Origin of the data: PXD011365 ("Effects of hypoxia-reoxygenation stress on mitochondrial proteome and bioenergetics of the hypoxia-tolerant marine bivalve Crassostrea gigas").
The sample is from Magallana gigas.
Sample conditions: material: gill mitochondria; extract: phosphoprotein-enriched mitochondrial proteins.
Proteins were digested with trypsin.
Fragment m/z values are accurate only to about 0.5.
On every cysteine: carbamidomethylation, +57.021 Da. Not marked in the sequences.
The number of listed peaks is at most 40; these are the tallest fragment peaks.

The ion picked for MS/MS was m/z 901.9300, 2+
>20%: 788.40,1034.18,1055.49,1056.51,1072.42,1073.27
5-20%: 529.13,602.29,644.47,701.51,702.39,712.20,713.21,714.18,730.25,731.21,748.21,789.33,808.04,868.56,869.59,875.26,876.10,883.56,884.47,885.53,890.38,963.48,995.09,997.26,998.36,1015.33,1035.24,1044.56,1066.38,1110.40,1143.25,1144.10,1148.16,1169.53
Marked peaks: 602.29 [y5] | 701.51 [y6 +V] | 788.40 [y7 +S] | 1055.49 [y10 +PGL] | 1169.53 [y11 +N] | 748.21 [b7] | 1015.33 [b10 +PGL] | 884.47 [y8-NH3] | 529.13 [b5-H2O] | 730.25 [b7-H2O] | 731.21 [b7-NH3] | 997.26 [b10-H2O] | 998.36 [b10-NH3] | 702.39 [y6 M+1] | 789.33 [y7 M+1] | 885.53 [y8-NH3 M+1] | 1056.51 [y10 M+1]
Proposed peptide: TDESNSNPGLSVQEAVR
ID confidence: highly likely, 90%
Next best: nothing close
Modified residues: none
Molecular formula: C72H119N23O31
Monoisotopic mass: 1801.8442 Da
Intensity explained: 56%
Precursor neutral mass: 1801.845 Da
Order taken from the database: T1-S6, P8-L10, Q13-R17